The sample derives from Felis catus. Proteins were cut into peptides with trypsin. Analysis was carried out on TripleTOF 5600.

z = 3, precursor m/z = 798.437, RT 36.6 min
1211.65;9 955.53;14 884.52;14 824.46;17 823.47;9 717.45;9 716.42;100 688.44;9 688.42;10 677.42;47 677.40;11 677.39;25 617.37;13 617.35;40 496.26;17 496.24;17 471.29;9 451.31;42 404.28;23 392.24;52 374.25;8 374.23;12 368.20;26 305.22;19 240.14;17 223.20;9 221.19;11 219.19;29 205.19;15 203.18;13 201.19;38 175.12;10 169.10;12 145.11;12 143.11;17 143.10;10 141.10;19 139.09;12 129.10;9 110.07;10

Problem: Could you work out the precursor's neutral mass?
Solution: Neutral mass = 3 × (m/z − 1.00728) = 2392.289 Da.

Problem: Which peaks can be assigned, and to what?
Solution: 451.31 y1 | 677.42 y3 | 392.24 b1 | 617.35 b3 | 716.42 b4 | 884.52 b6 | 955.53 b7 | 1211.65 b9 | 471.29 b2-H2O

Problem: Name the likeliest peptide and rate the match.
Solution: [iTRAQ8plex]-SPQVPAAQQMLNFPEK[iTRAQ8plex]
Reliability: 99%